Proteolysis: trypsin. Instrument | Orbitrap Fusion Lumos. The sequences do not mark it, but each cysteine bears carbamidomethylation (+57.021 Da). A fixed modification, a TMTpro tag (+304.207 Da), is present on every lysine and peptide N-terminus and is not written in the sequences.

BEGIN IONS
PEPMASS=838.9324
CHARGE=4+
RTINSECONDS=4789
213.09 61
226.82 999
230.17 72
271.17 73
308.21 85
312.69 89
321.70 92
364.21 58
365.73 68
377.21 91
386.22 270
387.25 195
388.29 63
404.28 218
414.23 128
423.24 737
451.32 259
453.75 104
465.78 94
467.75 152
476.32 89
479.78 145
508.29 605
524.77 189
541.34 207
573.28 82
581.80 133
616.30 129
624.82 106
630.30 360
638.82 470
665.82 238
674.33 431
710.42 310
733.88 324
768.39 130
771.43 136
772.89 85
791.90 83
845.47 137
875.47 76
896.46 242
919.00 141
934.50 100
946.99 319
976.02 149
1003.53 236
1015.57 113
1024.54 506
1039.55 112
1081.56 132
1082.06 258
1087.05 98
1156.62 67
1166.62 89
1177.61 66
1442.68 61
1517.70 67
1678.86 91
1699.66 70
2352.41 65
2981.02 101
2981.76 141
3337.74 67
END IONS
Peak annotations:
451.32  y1
1156.62  y7
733.88  y9^2
1678.86  y11
896.46  y12^2
946.99  y13^2
1003.53  y14^2
404.28  b1
541.34  b2
271.17  b2^2
321.70  b3^2
771.43  b4
386.22  b4^2
934.50  b5
467.75  b5^2
524.77  b6^2
581.80  b7^2
638.82  b8^2
674.33  b9^2
312.69  b3-18^2
377.21  b4-18^2
573.28  b7-17^2
630.30  b8-17^2
665.82  b9-17^2
772.89  b11-17^2
1442.68  b22-18^2
213.09  int(PD)
Best candidate: VHTEYNNNALTLPDYFTGRFEDK
Estimated probability: 99%
Other contenders: -
Formula: C139[13C]14H228N34[15N]4O46; Error: -0.5 ppm; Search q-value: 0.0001; Neutral mass: 3351.700 Da; Order not shown by the fragments: P13-D14, Y15-F16, T17-D22